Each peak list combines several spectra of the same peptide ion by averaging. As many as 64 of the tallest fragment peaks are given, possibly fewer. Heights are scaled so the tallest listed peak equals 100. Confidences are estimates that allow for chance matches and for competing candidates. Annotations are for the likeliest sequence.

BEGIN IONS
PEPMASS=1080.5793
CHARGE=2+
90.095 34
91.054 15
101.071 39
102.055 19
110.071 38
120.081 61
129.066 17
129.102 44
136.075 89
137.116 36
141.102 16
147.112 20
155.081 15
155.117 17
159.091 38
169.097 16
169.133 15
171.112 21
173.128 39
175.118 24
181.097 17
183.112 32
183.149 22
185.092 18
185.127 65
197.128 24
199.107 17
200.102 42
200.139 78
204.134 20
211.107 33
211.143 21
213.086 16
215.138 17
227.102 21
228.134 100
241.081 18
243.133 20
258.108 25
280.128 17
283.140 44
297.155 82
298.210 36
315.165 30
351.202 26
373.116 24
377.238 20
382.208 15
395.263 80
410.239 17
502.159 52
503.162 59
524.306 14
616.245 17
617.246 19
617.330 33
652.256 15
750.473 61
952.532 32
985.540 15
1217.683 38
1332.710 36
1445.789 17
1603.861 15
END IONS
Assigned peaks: {"y1": 185.127, "y2": 298.210, "y3": 395.263, "y4": 524.306, "y6": 750.473, "y8": 952.532, "y10": 1217.683, "y11": 1332.710, "y12": 1445.789, "y14": 1603.861, "b2": 228.134, "b3": 315.165, "b2-NH3": 211.107, "b3-H2O": 297.155, "b4-H2O": 410.239, "a2": 200.139, "Imm-E": 102.055}
What it could be: {"NLSLESAIDK(+8)ESDLLEPLR(+10)": "99%"}
Elemental formula: C80[13C]12H156N18[15N]6O34
Calculated monoisotopic mass: 2159.1440 Da
Matched intensity: 37%
Protein: RNase adapter protein RapZ (rapZ, P0A894)
Location: 109-127
Order not shown by the fragments: N1-L2, L4-E5, S6-A7, K10-E11, S12-D13

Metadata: Sample organism: Escherichia coli. The method of fragmentation was HCD.